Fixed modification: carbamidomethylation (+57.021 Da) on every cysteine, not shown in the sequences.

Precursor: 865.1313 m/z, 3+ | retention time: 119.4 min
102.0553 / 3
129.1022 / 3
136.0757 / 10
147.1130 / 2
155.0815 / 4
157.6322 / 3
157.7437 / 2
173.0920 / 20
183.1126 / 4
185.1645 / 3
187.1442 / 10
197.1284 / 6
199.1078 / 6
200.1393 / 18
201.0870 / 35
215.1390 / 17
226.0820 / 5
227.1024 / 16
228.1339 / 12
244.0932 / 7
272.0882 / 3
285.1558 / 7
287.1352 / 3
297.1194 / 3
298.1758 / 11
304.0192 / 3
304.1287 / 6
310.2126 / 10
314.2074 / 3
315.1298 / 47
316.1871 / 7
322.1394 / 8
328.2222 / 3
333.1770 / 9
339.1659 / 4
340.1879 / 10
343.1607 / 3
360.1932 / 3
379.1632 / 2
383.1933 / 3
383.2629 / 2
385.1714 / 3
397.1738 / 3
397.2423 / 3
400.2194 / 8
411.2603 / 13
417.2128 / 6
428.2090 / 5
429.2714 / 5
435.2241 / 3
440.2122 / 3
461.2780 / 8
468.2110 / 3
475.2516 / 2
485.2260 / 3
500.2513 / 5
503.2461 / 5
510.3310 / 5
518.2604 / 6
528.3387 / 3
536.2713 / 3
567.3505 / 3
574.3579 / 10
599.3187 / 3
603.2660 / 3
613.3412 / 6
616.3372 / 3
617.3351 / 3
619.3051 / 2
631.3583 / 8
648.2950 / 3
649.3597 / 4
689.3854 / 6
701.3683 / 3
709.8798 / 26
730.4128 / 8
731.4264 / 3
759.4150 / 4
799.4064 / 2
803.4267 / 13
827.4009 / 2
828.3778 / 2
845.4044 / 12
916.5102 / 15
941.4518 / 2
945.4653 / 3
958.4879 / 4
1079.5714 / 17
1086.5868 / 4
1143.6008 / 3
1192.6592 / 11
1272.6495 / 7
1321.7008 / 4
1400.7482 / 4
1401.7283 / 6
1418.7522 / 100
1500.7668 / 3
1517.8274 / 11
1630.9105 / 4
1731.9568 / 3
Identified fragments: y_1+ +K at 147.1130, y_3+ +GE at 333.1770, y_5+ +IK at 574.3579, y_6+ +D at 689.3854, y_7+ +N at 803.4267, y_8+ +L at 916.5102, y_9+ +Y at 1079.5714, y_10+ +L at 1192.6592, y_11+ +E at 1321.7008, y_12+ +P at 1418.7522, y_12++ at 709.8798, y_13+ +V at 1517.8274, y_13++ at 759.4150, y_14+ +L at 1630.9105, y_15+ +T at 1731.9568, b_2+ +AE at 201.0870, b_3+ +N at 315.1298, b_6+ +LGY at 648.2950, b_13+ at 1401.7283, y_1-H2O+ at 129.1022, y_12-H2O+ at 1400.7482, y_12-NH3++ at 701.3683, b_3-H2O+ at 297.1194, b_5-NH3+ at 468.2110, b_8-NH3+ at 845.4044, b_9-H2O+ at 945.4653, a_2+ at 173.0920, a_3+ at 287.1352, TL-CO internal at 187.1442, VP internal at 197.1284, PE-CO internal at 199.1078, NL-CO internal at 200.1393, TL internal at 215.1390, EN-H2O internal at 226.0820, PE internal at 227.1024, NL internal at 228.1339, EN internal at 244.0932, NLG internal at 285.1558, TLT-H2O internal at 298.1758, GYT-H2O internal at 304.1287, LVP internal at 310.2126, TLV internal at 314.2074, TLT internal at 316.1871, GYT internal at 322.1394, LTL internal at 328.2222, PEL internal at 340.1879, LND internal at 343.1607, TLVP internal at 411.2603, TLTL internal at 429.2714, LGYT internal at 435.2241, PELYL internal at 616.3372, immonium E at 102.0553, immonium Y at 136.0757
Peptide matches: {"AENLGYTLTLVPELYLNDIKGEK": 0.99}
Elemental formula: C118H189N27O38
Calculated monoisotopic mass: 2592.3687 Da
Error: +1.3 ppm
Explained intensity: 76%
Cleavages seen: 16 of 22
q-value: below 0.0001
Source protein: Alkanesulfonate monooxygenase (HCBAA847_2293, A0AAI8QI79)
Organism: Helicobacter cinaedi
Order taken from the database: A1-E2, L4-Y6, T7-L8, I19-K20, G21-E22

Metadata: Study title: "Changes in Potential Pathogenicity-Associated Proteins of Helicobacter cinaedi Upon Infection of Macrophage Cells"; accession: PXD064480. Species of origin: Helicobacter cinaedi CCUG 18818 = ATCC BAA-847. Experimental condition: strain: ATCC BAA-847. Proteolytic enzyme: trypsin. Spectrometer: Q Exactive HF.